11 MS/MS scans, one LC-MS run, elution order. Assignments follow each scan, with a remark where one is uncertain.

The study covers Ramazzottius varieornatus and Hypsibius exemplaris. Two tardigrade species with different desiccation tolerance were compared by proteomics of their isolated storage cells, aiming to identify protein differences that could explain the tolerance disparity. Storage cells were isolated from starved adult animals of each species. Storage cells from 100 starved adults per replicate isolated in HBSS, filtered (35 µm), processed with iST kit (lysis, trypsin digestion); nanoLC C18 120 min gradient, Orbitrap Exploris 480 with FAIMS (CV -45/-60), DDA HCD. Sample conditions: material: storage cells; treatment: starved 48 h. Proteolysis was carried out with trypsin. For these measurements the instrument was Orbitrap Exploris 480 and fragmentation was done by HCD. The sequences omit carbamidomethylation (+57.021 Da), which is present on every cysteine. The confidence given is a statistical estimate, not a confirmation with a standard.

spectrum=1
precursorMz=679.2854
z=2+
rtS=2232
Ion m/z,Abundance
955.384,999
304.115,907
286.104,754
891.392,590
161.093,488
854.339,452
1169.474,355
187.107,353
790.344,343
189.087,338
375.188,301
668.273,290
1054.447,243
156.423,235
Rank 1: TSDVTADMDQM(+15.99)K, 0.55; alternatively TSDVTADM(+15.99)DQMK, 0.30
From protein: Major facilitator superfamily (MFS) profile domain-containing protein (RvY_15913-1, A0A1D1VWK5); Protein's organism: Ramazzottius varieornatus
Annotated peaks (top candidate): y8 955.384, b3 304.115, b3-H2O 286.104, y8-CH4SO 891.392, a2 161.093, y7 854.339, y10 1169.474, y7-CH4SO 790.344, b2 189.087, y5 668.273, y9 1054.447

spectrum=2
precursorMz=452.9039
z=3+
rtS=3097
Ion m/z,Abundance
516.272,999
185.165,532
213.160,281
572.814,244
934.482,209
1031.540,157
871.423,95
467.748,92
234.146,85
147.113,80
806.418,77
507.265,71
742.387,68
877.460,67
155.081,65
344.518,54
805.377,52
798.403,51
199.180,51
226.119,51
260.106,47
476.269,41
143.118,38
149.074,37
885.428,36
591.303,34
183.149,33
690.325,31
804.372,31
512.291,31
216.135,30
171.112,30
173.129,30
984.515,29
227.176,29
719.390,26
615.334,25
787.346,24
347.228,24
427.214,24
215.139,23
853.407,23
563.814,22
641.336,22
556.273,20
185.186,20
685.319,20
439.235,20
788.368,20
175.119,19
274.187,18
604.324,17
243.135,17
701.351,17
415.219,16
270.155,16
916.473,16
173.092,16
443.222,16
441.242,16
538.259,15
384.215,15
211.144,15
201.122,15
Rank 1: MQLLETETHVR, 0.90
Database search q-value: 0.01; From protein: Ribosome receptor lysine/proline rich domain-containing protein (RvY_08718, A0A1D1VEU2); Protein's organism: Ramazzottius varieornatus
Annotated peaks: y7 871.423, y6 742.387, b2 260.106, y4 512.291, y8 984.515, y7-H2O²⁺ 427.214, y7-H2O 853.407, y5 641.336, y1 175.119, y2 274.187, y10-H2O²⁺ 604.324

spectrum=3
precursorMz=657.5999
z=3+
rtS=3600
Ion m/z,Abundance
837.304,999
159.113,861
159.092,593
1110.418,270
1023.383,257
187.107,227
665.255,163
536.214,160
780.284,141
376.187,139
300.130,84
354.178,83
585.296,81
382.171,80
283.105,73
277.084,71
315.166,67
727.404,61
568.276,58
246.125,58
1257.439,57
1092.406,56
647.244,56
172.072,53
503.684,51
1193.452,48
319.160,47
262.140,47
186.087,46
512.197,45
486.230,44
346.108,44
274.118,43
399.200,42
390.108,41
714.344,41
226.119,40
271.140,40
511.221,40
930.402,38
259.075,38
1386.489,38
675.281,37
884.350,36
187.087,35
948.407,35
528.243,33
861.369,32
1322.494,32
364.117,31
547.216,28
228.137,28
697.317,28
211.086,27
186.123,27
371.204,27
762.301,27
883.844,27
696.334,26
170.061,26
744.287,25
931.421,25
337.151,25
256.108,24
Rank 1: SVQGNVEM(+15.99)SWGDECGGDK, 0.99
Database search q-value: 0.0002; From protein: Vitellogenin (RvY_01073-1, A0A1D1UL42); Protein's organism: Ramazzottius varieornatus
Annotated peaks: y8 837.304, a2 159.113, imm(W) 159.092, y10 1110.418, y9 1023.383, b2 187.107, y6 665.255, y5 536.214, y7 780.284, y4 376.187, int QGN 300.130, b4-H2O 354.178, b6 585.296, int EM(+15.99) 277.084, b3 315.166, b6-NH3 568.276, int SW-CO 246.125, y11 1257.439, y10-H2O 1092.406, y6-H2O 647.244, int GN 172.072, y9-NH3²⁺ 503.684, y11-CH4SO 1193.452, y3 319.160, y2 262.140, int QG 186.087, y9²⁺ 512.197, b5 486.230, int EM(+15.99)S-H2O 346.108, int SW 274.118, int VQGN 399.200, int CGGD 390.108, b7 714.344, int GNV 271.140, b9-H2O 930.402, int EM(+15.99)-H2O 259.075, y12 1386.489, y16-H2O²⁺ 13C 884.350, b9 948.407, b8 861.369, y12-CH4SO 1322.494, int EM(+15.99)S 364.117, b7-NH3 697.317, y16-H2O²⁺ 883.844, b7-H2O 696.334, int SW-H2O 256.108

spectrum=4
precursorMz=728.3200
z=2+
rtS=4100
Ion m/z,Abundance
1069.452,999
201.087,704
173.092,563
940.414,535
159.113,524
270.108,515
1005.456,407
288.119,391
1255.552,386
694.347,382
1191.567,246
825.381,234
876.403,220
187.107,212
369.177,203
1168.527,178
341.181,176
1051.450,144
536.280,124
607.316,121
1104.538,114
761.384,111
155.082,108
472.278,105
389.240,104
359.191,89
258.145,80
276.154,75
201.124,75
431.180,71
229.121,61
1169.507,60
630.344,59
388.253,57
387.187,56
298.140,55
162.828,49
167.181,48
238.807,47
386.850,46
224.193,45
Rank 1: AESVEDMSAM(+15.99)LEK, 0.99
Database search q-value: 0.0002; From protein: Chitin-binding type-2 domain-containing protein (RvY_12651-1, A0A1D1VQN6); Protein's organism: Ramazzottius varieornatus
Annotated peaks: y9 1069.452, b2 201.087, a2 173.092, y8 940.414, int SV-CO 159.113, b3-H2O 270.108, y9-CH4SO 1005.456, b3 288.119, y11 1255.552, y6 694.347, y7 825.381, int SV 187.107, b4-H2O 369.177, y10 1168.527, y9-H2O 1051.450, y4 536.280, y5 607.316, y7-CH4SO 761.384, y4-CH4SO 472.278, y3 389.240, a4 359.191, y2-H2O 258.145, y2 276.154, int SVED 431.180, y6-CH4SO 630.344, b4 387.187

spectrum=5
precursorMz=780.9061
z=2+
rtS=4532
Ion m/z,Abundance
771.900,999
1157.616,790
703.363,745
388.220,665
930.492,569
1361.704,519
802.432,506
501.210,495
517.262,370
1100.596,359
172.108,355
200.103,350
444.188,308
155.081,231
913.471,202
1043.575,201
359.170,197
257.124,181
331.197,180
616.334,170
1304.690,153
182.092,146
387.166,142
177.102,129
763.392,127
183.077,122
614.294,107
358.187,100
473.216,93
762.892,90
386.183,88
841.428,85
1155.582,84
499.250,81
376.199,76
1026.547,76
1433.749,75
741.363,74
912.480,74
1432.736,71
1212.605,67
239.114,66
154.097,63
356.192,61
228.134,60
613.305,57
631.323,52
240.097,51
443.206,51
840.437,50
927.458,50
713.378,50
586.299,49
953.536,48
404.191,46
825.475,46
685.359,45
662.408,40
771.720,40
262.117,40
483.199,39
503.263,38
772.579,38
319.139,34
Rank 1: QAGFGGLQVSVEGPSK, 0.99
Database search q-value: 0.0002; From protein: Calponin-homology (CH) domain-containing protein (RvY_05566-1, A0A1D1UVH0); Protein's organism: Ramazzottius varieornatus
Annotated peaks: prec-H2O²⁺ 771.900, y12 1157.616, y7 703.363, y4 388.220, y9 930.492, y14 1361.704, y8 802.432, b6-NH3 501.210, y5 517.262, y11 1100.596, a2 172.108, b2 200.103, b5-NH3 444.188, int GP 155.081, y9-NH3 913.471, y10 1043.575, b3 257.124, y3 331.197, y6 616.334, y13 1304.690, b2-H2O 182.092, b4-NH3 387.166, b2-NH3 183.077, b7-NH3 614.294, b4-H2O 386.183, b9-NH3 841.428, b12-H2O 1155.582, y5-H2O 499.250, a4 376.199, b11-H2O 1026.547, y15 13C 1433.749, b8-H2O 741.363, y9-H2O 912.480, y15 1432.736, b13-H2O 1212.605, b3-H2O 239.114, int GGLQ 356.192, int QV 228.134, b7-H2O 613.305, b7 631.323, b3-NH3 240.097, b5-H2O 443.206, b9-H2O 840.437, b4 404.191, y7-H2O 685.359, int GFG 262.117, int GFGG 319.139

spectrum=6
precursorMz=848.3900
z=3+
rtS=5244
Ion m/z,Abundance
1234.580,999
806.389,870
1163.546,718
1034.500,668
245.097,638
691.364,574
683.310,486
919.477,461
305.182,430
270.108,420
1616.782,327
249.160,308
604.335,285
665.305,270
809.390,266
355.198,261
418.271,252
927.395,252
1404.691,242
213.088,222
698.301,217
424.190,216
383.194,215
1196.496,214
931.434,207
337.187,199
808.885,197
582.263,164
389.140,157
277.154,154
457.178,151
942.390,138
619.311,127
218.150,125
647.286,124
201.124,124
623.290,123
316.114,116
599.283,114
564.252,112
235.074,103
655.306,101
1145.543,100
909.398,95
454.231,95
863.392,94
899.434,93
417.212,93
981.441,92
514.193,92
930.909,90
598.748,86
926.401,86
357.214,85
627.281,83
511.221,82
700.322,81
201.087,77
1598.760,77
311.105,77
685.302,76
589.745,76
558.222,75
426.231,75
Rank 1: LYM(+15.99)SATPM(+15.99)PDGLAEDIDSGEISAK, 0.99
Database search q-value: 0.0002; From protein: Tr-type G domain-containing protein (RvY_14515-1, A0A1D1VVE8); Protein's organism: Ramazzottius varieornatus
Annotated peaks: y12 1234.580, y8 806.389, y11 1163.546, y10 1034.500, int PM(+15.99) 245.097, y7 691.364, b6 683.310, y9 919.477, y3 305.182, int PDG 270.108, y16 1616.782, a2 249.160, y6 604.335, b6-H2O 665.305, y16²⁺ 13C 809.390, y4 418.271, b8 927.395, y14 1404.691, int PD 213.088, b3 424.190, int PDGL 383.194, b11 1196.496, y16²⁺ 808.885, b5 582.263, b2 277.154, int PM(+15.99)PD 457.178, b6-CH4SO 619.311, y2 218.150, y2-NH3 201.124, int AED 316.114, b5-H2O 564.252, int M(+15.99)S 235.074, y11-H2O 1145.543, int PDGLA 454.231, b8-CH4SO 863.392, y19²⁺ 981.441, int PM(+15.99)PDG 514.193, int PM(+15.99)PDGL 627.281, b4 511.221, int AE 201.087, y16-H2O 1598.760, int YM(+15.99) 311.105

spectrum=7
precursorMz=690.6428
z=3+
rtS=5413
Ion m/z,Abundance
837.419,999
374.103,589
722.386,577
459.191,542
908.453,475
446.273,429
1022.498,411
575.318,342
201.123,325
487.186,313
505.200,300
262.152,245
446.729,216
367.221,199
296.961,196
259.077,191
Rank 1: EM(+15.99)DILDNSNNADFEALSR, 0.90
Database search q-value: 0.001; From protein: Uncharacterized protein (RvY_13315-1, A0A1D1VMF1); Protein's organism: Ramazzottius varieornatus
Annotated peaks: y7 837.419, b3-H2O 374.103, y6 722.386, y8 908.453, y4 446.273, y9 1022.498, y5 575.318, int LS 201.123, b4-H2O 487.186, b4 505.200, y2 262.152, b2-H2O 259.077

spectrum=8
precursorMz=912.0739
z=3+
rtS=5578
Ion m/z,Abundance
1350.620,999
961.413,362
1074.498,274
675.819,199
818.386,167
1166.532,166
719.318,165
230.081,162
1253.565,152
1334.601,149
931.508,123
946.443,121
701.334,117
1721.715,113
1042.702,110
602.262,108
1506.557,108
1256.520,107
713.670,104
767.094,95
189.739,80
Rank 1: TPSNMAVMEIYM(+15.99)PSGYQVDEEQAK, 0.90
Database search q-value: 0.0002; From protein: TEP1-F (RvY_13322, A0A1D1VMF5); Protein's organism: Ramazzottius varieornatus
Annotated peaks: y12 1350.620, b9 961.413, b10 1074.498, y12²⁺ 675.819, y7 818.386, y10 1166.532, y6 719.318, y11 1253.565, y8 946.443, b7 701.334, b6 602.262

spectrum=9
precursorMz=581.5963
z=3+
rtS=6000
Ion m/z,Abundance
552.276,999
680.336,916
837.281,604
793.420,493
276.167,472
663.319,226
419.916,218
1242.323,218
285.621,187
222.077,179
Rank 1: AMNDM(+15.99)EEILQFETR, 0.50; alternatively AM(+15.99)NDMEEILQFETR, 0.40
From protein: Peptidase M13 N-terminal domain-containing protein (RvY_04050-1, A0A1D1UTS5); Protein's organism: Ramazzottius varieornatus
Annotated peaks (top candidate): y4 552.276, y5 680.336, b7 837.281, y6 793.420, y2 276.167, y5-NH3 663.319

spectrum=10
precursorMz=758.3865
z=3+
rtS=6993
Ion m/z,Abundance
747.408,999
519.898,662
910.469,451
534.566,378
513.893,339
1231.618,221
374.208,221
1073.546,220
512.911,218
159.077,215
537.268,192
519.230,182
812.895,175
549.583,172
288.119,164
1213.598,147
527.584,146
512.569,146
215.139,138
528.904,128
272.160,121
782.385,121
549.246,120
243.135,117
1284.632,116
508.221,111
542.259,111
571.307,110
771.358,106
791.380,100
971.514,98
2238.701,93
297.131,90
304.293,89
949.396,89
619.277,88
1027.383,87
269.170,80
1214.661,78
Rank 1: SALEGLTGELAGTYYPLTGMTK, 0.90
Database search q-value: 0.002; From protein: arginine kinase (RvY_03866-1, A0A1D1UWK8); Protein's organism: Ramazzottius varieornatus
Annotated peaks: y7 747.408, y8 910.469, y11 1231.618, y7²⁺ 374.208, y9 1073.546, b2 159.077, y5 537.268, int TGE 288.119, y11-H2O 1213.598, int LT 215.139, b3 272.160, int LE 243.135, y12-H2O 1284.632, b6 571.307, b10 971.514

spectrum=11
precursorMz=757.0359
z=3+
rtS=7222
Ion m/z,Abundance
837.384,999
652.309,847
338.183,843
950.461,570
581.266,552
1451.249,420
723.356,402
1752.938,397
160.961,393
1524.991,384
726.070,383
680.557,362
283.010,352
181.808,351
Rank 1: EAEQALVNMGYILNAAGADYR, 0.90
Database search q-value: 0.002; From protein: Uncharacterized protein (RvY_12742-1, A0A1D1VMI8); Protein's organism: Ramazzottius varieornatus
Annotated peaks: y8 837.384, y6 652.309, y2 338.183, y9 950.461, y5 581.266, y7 723.356